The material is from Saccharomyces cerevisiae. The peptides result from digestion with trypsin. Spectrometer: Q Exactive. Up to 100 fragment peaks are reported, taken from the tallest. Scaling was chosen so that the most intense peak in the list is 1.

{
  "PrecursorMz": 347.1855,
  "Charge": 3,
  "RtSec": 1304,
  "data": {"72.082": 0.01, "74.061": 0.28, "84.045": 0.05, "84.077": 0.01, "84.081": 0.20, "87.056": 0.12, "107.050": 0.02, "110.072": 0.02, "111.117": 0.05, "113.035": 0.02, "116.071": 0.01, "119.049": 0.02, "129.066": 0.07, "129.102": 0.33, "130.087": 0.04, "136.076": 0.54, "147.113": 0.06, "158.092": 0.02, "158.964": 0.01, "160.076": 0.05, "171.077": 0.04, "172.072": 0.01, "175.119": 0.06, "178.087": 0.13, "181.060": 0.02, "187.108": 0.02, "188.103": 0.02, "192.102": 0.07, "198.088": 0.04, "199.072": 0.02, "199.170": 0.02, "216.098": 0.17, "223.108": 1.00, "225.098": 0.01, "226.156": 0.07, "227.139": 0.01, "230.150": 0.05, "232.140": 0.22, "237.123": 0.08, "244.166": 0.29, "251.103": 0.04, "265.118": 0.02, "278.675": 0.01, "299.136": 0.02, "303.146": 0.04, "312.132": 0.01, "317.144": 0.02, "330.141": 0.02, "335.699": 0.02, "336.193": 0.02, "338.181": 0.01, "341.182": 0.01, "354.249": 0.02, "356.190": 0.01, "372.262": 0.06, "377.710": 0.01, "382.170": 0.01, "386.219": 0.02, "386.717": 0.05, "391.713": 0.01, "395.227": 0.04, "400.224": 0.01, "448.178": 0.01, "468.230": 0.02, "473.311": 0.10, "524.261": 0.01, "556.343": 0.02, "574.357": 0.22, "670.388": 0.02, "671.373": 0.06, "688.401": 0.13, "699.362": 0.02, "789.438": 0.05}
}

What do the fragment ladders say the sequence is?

With m/z 347.1855 and charge 3+, the precursor has a neutral mass of 1038.535 Da.

For the y series, read from the C-terminus and start from water plus a proton (19.018):
y1 147.113: +128.095 = K
y2 244.166: +97.053 = P
y3 372.262: +128.096 = K
y4 473.311: +101.049 = T
y5 574.357: +101.046 = T
y6 688.401: +114.044 = N
Gap between the last y ion and the whole peptide (MH+): 351.14 = a gap that this step does not resolve

The steps fix [gap 351.14]NTTKPK, where a mass stands for residues that they leave open.

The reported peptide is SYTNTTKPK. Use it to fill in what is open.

351.14: SYT, 351.143 by calculation
Total: 1038.535 Da calculated, 1038.535 Da from the precursor.

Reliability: firm
Labelled peaks:
- y1++, 74.061
- Imm-K-NH3, 84.081
- Imm-N, 87.056
- y1-H2O, 129.102
- y1-NH3, 130.087
- Imm-Y, 136.076
- y1, 147.113
- int(TN-CO), 188.103
- int(TN-H2O), 198.088
- int(TN), 216.098
- a2, 223.108
- y2-H2O, 226.156
- y2-NH3, 227.139
- int(TK), 230.150
- int(YT-CO), 237.123
- y2, 244.166
- b2, 251.103
- int(YT), 265.118
- y5-H2O++, 278.675
- int(TNT-H2O), 299.136
- int(TNT), 317.144
- y6-H2O++, 335.699
- y6-NH3++, 336.193
- parent-H2O+++, 341.182
- y3-H2O, 354.249
- y3, 372.262
- y7-H2O++, 386.219
- y7-NH3++, 386.717
- y7++, 395.227
- y4, 473.311
- y5-H2O, 556.343
- y5, 574.357
- y6-H2O, 670.388
- y6-NH3, 671.373
- y6, 688.401